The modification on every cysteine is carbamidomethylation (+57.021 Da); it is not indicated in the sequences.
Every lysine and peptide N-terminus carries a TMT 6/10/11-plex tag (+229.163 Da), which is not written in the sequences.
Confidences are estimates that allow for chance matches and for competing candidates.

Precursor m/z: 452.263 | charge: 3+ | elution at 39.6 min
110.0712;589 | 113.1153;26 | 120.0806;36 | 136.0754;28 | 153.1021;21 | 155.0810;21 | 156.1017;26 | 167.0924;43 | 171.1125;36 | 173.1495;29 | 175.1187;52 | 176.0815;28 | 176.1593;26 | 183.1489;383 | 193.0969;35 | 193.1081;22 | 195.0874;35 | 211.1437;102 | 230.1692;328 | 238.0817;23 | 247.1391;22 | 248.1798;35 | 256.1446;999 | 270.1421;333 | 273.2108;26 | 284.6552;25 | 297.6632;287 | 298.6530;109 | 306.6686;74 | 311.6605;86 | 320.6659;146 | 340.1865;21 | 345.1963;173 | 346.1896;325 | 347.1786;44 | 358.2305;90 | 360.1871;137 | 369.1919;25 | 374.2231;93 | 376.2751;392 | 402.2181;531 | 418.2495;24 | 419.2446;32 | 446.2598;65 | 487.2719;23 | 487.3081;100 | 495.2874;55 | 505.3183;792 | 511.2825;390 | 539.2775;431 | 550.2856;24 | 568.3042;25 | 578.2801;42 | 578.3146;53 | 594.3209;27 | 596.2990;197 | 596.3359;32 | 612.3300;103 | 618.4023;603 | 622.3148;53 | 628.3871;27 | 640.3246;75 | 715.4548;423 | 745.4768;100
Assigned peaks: 376.2751 = y1, 505.3183 = y2, 618.4023 = y3, 715.4548 = y4, 358.2305 = y4^2, 345.1963 = b1, 402.2181 = b2, 539.2775 = b3, 270.1421 = b3^2, 640.3246 = b4, 320.6659 = b4^2, 369.1919 = b5^2, 487.3081 = y2-H2O, 622.3148 = b4-H2O, 311.6605 = b4-H2O^2, 360.1871 = b5-H2O^2, 374.2231 = a2, 511.2825 = a3, 612.3300 = a4, 446.2598 = precursor-H2O^3, 167.0924 = internal GH-CO, 183.1489 = internal PL-CO, 195.0874 = internal GH, 211.1437 = internal PL, 340.1865 = internal PLE, 110.0712 = imm. H, 230.1692 = cleaved tag
Peptide matches:
1. DGHTPLEK - confident
Mods: only the fixed ones | Theoretical neutral mass: 1353.7658 Da | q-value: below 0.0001 | Measured neutral mass: 1353.767 Da | Residues whose order the peaks leave open: none

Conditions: Sampled organism(s): Drosophila melanogaster. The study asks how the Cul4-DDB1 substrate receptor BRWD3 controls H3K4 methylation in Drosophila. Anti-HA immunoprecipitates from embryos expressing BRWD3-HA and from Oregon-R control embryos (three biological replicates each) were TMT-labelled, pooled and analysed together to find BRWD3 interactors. Recorded for this sample: material: embryos; time: 18-24 h after egg laying; extract: anti-HA immunoprecipitation; mixed conditions: BRWD3-HA IP and Oregon-R control IP, 3 replicates each. The protease used was trypsin. Precursors were fragmented using HCD; instrument: Orbitrap Fusion.